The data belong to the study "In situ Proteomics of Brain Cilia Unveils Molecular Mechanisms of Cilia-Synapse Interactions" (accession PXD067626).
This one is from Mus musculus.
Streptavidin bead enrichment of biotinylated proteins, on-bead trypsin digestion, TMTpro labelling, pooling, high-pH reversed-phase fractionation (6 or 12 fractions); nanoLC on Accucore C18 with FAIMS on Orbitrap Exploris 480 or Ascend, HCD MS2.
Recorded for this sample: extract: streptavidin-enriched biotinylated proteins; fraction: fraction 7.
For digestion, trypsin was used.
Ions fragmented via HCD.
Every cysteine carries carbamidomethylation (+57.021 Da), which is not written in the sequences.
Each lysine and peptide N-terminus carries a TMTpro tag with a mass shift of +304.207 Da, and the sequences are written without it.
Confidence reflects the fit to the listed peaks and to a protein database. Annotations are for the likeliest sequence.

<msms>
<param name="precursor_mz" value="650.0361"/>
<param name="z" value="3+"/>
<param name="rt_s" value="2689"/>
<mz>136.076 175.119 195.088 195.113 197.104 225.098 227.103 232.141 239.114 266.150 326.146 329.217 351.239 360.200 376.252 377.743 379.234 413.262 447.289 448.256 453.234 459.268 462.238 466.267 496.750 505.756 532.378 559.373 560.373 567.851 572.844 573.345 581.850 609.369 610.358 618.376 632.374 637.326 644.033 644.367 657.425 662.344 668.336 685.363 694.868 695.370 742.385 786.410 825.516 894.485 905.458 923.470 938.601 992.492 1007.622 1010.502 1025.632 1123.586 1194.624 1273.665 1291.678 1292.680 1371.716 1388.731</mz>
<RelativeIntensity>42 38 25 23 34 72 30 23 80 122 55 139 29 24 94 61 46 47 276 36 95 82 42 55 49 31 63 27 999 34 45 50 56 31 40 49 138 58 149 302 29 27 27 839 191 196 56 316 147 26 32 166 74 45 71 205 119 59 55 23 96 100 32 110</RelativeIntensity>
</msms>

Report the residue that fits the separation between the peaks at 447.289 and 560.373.
Here the gap is 113.084, a match for leucine or isoleucine (L/I) with its residue mass of 113.084.

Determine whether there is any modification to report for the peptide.
Negative.

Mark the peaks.
175.119 is y1 | 232.141 is y2 | 360.200 is y3 | 459.268 is y4 | 685.363 is y6 | 786.410 is y7 | 923.470 is y8 | 462.238 is y8²⁺ | 1010.502 is y9 | 505.756 is y9²⁺ | 1123.586 is y10 | 1194.624 is y11 | 1291.678 is y12 | 1388.731 is y13 | 694.868 is y13²⁺ | 376.252 is b1 | 447.289 is b2 | 560.373 is b3 | 657.425 is b4 | 825.516 is b6 | 938.601 is b7 | 1025.632 is b8 | 581.850 is b9²⁺ | 632.374 is b10²⁺ | 668.336 is y6-NH3 | 905.458 is y8-H2O | 453.234 is y8-H2O²⁺ | 992.492 is y9-H2O | 496.750 is y9-H2O²⁺ | 1273.665 is y12-H2O | 1007.622 is b8-H2O | 572.844 is b9-H2O²⁺ | 532.378 is a3 | 644.033 is p-H2O³⁺ | 644.367 is p-NH3³⁺ | 195.113 is internal PP | 197.104 is internal SH-CO | 225.098 is internal SH | 227.103 is internal PE | 239.114 is internal HT | 266.150 is internal PPA | 326.146 is internal SHT | 379.234 is internal ALPP | 466.267 is internal PPALS | 573.345 is b9-H2O²⁺ isotope | 695.370 is y13²⁺ isotope | 1292.680 is y12 isotope

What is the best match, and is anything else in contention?
  AALPPALSHTPEVQGR (99%)